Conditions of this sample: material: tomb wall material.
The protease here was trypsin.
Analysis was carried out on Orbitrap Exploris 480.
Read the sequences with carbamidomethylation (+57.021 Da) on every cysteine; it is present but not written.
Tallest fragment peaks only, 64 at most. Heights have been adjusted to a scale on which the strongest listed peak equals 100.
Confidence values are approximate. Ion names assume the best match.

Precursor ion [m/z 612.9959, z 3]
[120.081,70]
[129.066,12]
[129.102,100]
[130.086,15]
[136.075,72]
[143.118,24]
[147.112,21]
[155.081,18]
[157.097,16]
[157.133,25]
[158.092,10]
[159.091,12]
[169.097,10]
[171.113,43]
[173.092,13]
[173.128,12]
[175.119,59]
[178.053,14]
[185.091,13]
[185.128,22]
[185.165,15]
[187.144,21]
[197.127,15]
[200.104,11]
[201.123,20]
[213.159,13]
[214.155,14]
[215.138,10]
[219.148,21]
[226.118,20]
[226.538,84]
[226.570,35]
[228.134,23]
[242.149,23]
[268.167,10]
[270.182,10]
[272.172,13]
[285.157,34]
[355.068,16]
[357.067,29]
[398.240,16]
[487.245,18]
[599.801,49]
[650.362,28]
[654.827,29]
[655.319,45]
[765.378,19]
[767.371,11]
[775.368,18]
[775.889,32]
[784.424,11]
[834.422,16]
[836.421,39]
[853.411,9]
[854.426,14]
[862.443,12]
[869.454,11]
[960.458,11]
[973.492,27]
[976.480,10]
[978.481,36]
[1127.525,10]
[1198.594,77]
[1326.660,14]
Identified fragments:
136.075	imm(Y)
143.118	a2
158.092	y1-NH3
171.113	b2
175.119	y1
270.182	b3
285.157	internal GVQ
398.240	b4
487.245	y8++
599.801	y10++
650.362	y5
654.827	y11-H2O++
655.319	y11-NH3++
765.378	y6
775.889	y13-NH3++
836.421	y7
862.443	y15++
973.492	y8
1198.594	y10
1326.660	y11
Possible sequences:
  IGVQIQPQHADYAQIR: very strong
Calculated mass: 1835.9642 Da
Matched intensity: 42%
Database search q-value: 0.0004
Precursor neutral mass: 1835.966 Da
Stretches of unproven order: P7-Q8, Y12-I15